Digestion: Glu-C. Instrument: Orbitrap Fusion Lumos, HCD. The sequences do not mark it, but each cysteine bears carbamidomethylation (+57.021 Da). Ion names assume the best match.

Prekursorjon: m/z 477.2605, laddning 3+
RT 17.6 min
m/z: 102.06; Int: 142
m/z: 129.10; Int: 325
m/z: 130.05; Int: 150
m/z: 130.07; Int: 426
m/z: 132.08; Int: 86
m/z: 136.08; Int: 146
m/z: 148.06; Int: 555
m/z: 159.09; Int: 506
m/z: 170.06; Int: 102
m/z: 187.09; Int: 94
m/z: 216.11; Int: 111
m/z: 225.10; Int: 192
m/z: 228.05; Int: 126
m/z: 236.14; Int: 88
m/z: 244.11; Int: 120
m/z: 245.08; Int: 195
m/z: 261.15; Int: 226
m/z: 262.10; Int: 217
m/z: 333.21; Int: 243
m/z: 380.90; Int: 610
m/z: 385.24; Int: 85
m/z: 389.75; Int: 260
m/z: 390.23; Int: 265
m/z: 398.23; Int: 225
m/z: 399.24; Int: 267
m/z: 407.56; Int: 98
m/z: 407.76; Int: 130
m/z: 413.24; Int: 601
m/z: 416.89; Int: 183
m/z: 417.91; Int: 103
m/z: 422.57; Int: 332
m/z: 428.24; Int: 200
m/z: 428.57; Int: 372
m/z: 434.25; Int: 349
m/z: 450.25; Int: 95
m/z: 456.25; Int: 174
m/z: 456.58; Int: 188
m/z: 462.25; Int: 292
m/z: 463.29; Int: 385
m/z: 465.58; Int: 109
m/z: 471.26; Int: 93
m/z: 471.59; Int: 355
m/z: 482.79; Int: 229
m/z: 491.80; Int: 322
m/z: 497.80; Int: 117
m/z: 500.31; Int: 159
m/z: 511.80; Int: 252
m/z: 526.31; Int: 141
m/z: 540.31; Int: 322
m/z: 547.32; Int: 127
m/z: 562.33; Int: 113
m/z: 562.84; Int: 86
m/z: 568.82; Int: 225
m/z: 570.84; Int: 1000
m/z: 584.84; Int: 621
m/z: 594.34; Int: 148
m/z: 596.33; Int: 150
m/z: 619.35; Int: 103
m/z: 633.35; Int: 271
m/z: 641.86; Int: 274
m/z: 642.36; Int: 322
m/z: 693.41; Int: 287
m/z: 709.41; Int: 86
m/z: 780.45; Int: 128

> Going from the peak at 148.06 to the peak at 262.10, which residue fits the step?
A difference of 114.04 is observed; it matches asparagine (N), residue mass 114.04.

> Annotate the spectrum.
y1 +E 148.06
y2 +N 262.10
b4 2+ 236.14
b8 2+ 399.24
b9 2+ +K 463.29
b10 2+ +G 491.80
b11 2+ +W 584.84
b12 2+ +N 641.86
y1-H2O 130.05
y2-NH3 245.08
b6-NH3 596.33
b7-NH3 709.41
b8-NH3 780.45
b10-H2O 2+ 482.79
b12-NH3 2+ 633.35
prec-H2O 3+ 471.26
prec-NH3 3+ 471.59
imm(E) 102.06
imm(W) 159.09
b12 2+ M+1 642.36

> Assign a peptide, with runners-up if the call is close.
* ARSRAALAKGWNE, probability 0.99

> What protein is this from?
Something about silencing protein 10 (UTP3, Q9NQZ2), residues 54 to 66.

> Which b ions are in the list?
b4, b8, b9, b10, b11 and b12.

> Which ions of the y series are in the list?
y1 and y2.